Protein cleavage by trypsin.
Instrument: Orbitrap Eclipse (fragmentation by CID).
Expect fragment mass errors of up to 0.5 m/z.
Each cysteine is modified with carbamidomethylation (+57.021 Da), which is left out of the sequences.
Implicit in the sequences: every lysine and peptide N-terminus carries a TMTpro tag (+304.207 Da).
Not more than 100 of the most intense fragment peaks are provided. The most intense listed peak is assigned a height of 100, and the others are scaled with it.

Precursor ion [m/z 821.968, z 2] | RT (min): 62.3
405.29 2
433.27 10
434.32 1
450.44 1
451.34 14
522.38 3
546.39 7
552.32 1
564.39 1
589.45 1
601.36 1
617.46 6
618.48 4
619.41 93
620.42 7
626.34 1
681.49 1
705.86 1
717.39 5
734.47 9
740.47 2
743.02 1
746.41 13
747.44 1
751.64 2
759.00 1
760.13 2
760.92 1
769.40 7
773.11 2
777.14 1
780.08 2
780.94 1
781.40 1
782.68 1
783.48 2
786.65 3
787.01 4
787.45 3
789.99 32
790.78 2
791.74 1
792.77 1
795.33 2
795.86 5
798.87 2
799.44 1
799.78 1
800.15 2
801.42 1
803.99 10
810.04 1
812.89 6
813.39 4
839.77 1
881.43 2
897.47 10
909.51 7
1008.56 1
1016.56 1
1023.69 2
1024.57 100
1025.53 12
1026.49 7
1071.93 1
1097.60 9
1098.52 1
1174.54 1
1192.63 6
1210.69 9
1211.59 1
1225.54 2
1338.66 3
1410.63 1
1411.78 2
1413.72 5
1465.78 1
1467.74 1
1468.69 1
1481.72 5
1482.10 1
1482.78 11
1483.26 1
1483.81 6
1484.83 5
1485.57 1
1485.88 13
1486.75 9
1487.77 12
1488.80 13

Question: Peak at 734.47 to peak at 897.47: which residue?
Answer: They sit 163.00 apart, and that matches tyrosine (Y) (residue mass 163.06).

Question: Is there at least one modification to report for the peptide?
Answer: No, none.

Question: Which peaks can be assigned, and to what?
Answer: y(1) at 451.34, y(2) at 522.38, y(3) at 619.41, y(4) at 734.47, y(5) at 897.47, y(7) at 1097.60, y(8) at 1210.69, b(1) at 433.27, b(2) at 546.39, b(3) at 617.46, b(4) at 746.41, b(5) at 909.51, b(6) at 1024.57, y(4)-NH3 at 717.39, a(1) at 405.29, precursor-H2O²⁺ at 812.89, y(3) iso1 at 620.42, b(4) iso1 at 747.44, b(6) iso1 at 1025.53, y(7) iso1 at 1098.52, y(8) iso1 at 1211.59

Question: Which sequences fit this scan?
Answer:
  QLAEYDPAK (secure, 99%)

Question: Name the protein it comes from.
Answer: Oligopeptide ABC transporter, periplasmic oligopeptide-binding protein OppA (KY5_5861c, A0A291QGP2), residues 513 to 521.

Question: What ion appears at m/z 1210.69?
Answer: The signal at m/z 1210.69 corresponds to y(8), namely the last 8 residues (LAEYDPAK), charge 1+.

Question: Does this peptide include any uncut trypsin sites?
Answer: None were missed.